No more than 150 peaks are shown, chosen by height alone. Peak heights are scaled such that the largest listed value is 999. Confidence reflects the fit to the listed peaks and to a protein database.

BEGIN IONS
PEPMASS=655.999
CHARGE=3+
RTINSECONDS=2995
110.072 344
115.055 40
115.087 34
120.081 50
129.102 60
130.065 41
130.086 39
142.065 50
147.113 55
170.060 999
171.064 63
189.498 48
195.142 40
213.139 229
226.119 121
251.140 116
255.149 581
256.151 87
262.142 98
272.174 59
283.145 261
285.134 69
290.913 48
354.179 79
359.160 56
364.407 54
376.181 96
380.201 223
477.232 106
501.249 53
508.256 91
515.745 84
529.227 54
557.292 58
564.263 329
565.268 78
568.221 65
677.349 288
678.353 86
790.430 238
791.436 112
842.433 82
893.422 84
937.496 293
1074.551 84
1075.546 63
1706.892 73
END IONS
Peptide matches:
1) [Carbamyl]-WLPQQNAAHSLLSTNDK, probability 0.90
Chemical formula: C85H132N26O28
Calculated mass: 1964.9704 Da
Protein match: Serine/threonine-protein phosphatase 2A 55 kDa regulatory subunit B gamma isoform (PPP2R2C, Q9Y2T4)
Species: Homo sapiens
Measured neutral mass: 1964.975 Da
Residues the ladder does not order: W1-S10
Explained peaks:
imm(H) 110.072
y1-H2O 129.102
y1-NH3 130.086
y1 147.113
y2 262.142
internal PQQ 354.179
y3-NH3 359.160
y3 376.181
y4 477.232
y5 564.263
y5 isotope 565.268
y6 677.349
y6 isotope 678.353
y7 790.430
y7 isotope 791.436

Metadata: Species: Homo sapiens. Protein cleavage by trypsin. The method of fragmentation was HCD.